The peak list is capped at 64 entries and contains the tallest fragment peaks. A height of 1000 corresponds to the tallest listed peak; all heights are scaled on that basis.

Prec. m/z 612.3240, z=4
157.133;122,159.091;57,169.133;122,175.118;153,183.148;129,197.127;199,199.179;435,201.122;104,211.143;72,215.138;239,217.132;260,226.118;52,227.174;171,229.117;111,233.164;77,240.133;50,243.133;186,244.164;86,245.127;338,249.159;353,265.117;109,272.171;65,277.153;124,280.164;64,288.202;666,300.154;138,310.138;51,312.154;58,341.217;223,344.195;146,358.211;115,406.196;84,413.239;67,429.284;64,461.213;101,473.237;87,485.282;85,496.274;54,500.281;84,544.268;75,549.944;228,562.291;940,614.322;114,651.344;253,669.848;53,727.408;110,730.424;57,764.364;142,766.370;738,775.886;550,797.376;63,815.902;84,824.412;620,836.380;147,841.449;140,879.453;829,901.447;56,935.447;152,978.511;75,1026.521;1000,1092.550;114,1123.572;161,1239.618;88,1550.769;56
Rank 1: ALDILTATPPDVFNHNLENVPR
How sure: highly likely
Modified residues: none
Mass error: +0.7 ppm
Share of listed intensity explained: 24%
Observed mass: 2445.267 Da
Order not fixed by the main ion series: A1-D3, L5-T8, P10-D11, N19-V20
Fragment ions: 157.133: a2; 175.118: y1; 272.171: y2; 300.154: b3; 310.138: PPD internal; 312.154: PDV internal; 413.239: b4; 485.282: y4; 549.944: y14^3+; 614.322: y5; 669.848: y11^2+; 727.408: y6; 775.886: y13^2+; 815.902: y14-NH3^2+; 824.412: y14^2+; 841.449: y7; 901.447: y16-H2O^2+; 978.511: y8; 1092.550: y9; 1239.618: y10; 1550.769: y13

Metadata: Digestion enzyme: trypsin. How were the spectra acquired? On Orbitrap Fusion Lumos, using HCD.